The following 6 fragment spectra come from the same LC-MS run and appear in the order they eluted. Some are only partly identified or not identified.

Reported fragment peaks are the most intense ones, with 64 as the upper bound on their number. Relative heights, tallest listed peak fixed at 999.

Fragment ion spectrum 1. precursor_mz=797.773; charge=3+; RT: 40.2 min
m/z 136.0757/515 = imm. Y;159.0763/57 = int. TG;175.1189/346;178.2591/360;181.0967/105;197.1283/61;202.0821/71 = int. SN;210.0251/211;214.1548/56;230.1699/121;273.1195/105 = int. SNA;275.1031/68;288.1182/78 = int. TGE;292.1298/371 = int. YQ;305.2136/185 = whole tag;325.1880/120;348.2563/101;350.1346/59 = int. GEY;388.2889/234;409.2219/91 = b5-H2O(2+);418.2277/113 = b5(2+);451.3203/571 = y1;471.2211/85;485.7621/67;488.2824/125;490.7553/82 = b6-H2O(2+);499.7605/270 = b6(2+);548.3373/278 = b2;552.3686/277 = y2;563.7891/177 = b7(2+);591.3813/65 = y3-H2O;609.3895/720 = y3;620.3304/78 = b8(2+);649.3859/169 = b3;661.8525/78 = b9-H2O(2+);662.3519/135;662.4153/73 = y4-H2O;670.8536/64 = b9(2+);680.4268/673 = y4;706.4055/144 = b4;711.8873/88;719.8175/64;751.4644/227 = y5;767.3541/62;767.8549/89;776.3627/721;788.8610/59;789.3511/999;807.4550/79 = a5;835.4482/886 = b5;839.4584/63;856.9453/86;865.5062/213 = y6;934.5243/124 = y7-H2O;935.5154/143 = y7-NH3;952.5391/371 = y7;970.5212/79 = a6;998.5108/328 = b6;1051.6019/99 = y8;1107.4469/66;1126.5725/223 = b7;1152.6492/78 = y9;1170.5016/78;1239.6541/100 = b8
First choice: K(tmtpro)DTGEYQLTVSNAAGTK(tmtpro) (firm, 98%)

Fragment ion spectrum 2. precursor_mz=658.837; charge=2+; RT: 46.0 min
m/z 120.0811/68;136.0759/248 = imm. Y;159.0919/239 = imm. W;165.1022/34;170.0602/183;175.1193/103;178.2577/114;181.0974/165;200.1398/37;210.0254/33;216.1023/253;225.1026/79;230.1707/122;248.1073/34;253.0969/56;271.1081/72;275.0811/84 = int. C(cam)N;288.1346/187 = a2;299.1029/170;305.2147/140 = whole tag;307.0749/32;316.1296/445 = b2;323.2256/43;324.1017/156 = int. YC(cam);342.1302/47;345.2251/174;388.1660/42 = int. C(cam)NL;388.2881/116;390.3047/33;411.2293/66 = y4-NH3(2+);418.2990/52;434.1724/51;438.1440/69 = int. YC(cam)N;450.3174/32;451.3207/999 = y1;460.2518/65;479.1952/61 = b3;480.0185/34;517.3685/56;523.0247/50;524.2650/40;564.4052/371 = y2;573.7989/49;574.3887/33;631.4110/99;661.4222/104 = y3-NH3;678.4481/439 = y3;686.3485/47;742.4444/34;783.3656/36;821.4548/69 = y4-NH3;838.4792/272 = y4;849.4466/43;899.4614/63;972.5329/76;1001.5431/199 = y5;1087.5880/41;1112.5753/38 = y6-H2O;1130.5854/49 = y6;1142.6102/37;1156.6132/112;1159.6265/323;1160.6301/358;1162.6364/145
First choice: WEYC(cam)NLK(tmtpro) (firm, 99%)

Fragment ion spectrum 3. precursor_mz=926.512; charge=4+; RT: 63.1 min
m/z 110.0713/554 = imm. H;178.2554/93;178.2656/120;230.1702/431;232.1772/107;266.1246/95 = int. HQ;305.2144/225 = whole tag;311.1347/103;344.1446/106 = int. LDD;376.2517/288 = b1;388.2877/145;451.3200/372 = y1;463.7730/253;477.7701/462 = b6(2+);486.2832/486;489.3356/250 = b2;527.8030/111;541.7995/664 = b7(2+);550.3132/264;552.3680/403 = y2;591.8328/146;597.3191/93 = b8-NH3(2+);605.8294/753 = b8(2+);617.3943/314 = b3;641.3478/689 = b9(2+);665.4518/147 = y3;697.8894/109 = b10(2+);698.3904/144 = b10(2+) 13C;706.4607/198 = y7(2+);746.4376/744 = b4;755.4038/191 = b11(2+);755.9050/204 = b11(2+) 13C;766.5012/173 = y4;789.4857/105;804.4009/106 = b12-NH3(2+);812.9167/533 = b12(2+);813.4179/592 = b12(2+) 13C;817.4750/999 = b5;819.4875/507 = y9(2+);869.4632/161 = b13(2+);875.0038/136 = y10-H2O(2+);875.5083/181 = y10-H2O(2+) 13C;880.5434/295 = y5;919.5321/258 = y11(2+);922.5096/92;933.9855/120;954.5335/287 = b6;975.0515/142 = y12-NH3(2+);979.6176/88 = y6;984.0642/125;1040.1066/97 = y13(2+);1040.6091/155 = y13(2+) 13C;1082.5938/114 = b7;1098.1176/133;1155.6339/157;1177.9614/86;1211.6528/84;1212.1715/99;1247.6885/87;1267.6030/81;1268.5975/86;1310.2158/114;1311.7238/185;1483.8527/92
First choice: (tmtpro)-ALQEAHQQALDDLQAEED(-h2o)K(tmtpro)VNTLTK(tmtpro) (tentative, 55%) / (tmtpro)-ALQEAHQQALDDLQAEE(-h2o)DK(tmtpro)VNTLTK(tmtpro) (speculative, 30%) / (tmtpro)-ALQEAHQQALDDLQAE(-h2o)EDK(tmtpro)VNTLTK(tmtpro) (speculative, 5%)
Same sequence; the site is what is uncertain.

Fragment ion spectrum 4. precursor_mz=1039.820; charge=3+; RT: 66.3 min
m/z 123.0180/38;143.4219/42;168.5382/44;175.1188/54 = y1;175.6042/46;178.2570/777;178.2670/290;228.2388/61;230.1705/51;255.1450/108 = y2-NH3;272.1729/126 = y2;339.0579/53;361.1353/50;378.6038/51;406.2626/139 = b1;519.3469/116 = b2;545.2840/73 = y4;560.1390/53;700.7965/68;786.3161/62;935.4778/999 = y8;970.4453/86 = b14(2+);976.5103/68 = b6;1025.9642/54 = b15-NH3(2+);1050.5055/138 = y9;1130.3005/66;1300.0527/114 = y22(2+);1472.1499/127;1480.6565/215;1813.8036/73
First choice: (tmtpro)-TIPEAC(cam)RGDMMC(cam)VNQN(deam)GGYLC(cam)IPR (good, 90%)

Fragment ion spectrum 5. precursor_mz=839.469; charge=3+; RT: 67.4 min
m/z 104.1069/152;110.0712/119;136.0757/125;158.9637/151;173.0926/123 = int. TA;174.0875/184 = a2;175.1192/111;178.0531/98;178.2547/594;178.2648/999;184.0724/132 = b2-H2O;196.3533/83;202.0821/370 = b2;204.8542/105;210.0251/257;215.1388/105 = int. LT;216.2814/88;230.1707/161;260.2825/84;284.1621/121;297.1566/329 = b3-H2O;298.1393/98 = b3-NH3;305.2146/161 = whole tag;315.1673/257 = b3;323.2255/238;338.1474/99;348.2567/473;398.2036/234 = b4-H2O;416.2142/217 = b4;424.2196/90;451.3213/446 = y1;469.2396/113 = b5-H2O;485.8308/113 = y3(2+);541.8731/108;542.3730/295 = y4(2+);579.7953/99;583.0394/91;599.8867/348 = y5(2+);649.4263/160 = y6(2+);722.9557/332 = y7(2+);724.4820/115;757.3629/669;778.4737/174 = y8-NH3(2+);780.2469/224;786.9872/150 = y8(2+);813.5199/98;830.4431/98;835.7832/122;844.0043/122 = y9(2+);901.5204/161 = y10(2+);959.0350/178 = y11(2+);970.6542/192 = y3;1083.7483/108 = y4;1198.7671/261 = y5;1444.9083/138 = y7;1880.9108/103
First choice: NSLTALDDNQFVDISK(tmtpro)K(tmtpro) (firm, 99%)

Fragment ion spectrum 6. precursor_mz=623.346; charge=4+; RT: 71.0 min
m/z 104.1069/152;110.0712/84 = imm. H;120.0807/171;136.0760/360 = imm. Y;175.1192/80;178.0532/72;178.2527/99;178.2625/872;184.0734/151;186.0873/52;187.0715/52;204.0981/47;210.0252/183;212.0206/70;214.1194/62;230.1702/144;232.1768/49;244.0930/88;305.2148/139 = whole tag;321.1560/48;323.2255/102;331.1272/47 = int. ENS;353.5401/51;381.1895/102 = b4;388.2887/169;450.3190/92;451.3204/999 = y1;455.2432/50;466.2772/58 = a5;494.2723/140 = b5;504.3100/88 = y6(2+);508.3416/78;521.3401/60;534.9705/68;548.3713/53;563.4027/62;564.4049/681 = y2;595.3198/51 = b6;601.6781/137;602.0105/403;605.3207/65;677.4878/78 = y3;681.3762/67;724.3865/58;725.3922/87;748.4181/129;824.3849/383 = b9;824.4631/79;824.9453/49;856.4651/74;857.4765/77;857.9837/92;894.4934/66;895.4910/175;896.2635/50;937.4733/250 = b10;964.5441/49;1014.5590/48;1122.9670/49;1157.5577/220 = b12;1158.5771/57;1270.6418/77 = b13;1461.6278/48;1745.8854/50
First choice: VGSHITGGDIYGIVNENSLIK(tmtpro) (firm, 99%)

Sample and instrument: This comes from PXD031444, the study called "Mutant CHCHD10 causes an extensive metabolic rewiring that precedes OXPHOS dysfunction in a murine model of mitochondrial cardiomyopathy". The biological source of the sample is Mus musculus. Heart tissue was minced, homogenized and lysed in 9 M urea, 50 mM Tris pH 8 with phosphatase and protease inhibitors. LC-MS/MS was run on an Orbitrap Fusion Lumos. Sample details: material: heart. The enzyme used for digestion was trypsin. Mass spectrometer: Orbitrap Fusion Lumos. Fragmentation method: HCD.